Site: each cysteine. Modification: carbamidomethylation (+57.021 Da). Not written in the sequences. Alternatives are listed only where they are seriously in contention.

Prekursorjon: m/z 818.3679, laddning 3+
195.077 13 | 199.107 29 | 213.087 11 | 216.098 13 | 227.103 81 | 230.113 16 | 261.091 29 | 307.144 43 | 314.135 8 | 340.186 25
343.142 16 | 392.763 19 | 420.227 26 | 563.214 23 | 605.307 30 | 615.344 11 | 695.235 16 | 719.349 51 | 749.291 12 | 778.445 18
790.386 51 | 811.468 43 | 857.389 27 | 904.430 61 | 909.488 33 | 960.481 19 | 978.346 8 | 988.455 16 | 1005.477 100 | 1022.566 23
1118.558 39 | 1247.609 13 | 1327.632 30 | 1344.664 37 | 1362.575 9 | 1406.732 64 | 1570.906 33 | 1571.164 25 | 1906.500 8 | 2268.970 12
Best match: MESSQWCSLPELTNANGQLCK (confidence 99%)
Modified residues: only the fixed ones
Elemental formula: C101H161N29O36S3
Theoretical neutral mass: 2452.0821 Da
Matched intensity: 63%
Cleavages seen: 13 of 20
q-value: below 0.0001
Measured neutral mass: 2452.082 Da
Annotated peaks: int(PE-CO) = 199.107, int(SQ) = 216.098, int(PE) = 227.103, b2 = 261.091, y2 = 307.144, int(LPE) = 340.186, y3 = 420.227, b5 = 563.214, y5 = 605.307, y6 = 719.349, b6 = 749.291, y7 = 790.386, y8 = 904.430, b8-H2O = 978.346, y9-NH3 = 988.455, y9 = 1005.477, y10 = 1118.558, y11 = 1247.609, y12-NH3 = 1327.632, y12 = 1344.664

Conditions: The sample was taken from Schistosoma mansoni. Recorded for this sample: material: esophageal fragment; time: adult, 45 days after mouse infection. The peptides result from digestion with trypsin.